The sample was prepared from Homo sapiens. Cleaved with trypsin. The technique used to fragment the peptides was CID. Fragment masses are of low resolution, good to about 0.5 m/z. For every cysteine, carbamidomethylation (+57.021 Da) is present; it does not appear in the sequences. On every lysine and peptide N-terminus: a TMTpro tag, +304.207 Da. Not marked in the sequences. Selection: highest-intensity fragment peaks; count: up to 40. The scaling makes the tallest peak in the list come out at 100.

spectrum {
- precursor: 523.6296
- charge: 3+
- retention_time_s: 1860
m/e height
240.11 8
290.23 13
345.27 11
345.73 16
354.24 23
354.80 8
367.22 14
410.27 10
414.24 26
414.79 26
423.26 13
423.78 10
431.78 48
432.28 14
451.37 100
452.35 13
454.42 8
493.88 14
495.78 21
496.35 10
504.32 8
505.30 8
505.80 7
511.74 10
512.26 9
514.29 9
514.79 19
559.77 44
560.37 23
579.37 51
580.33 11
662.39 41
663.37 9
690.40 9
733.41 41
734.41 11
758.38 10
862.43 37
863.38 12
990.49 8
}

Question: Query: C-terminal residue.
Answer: Lysine (K)

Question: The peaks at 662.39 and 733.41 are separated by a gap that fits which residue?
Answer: Observed difference: 71.02. Matching residue: alanine (A). Residue mass: 71.04.

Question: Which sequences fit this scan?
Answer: DLEAEQQK
P(correct): 0.99

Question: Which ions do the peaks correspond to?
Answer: y1 (451.37); y2 (579.37); b5^2 (431.78); b7^2 (559.77); b3 (662.39); b4 (733.41); b5 (862.43); y3^2 (354.24); b6^2 (495.78); b4^2 (367.22); y1+i (452.35); y2^2 (290.23); b5+i (863.38); b4+i (734.41); y2+i (580.33); b3+i (663.37); y3-17 (690.40); y5^2 (454.42); b6 (990.49)

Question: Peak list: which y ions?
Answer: y1, y2, y3 and y5.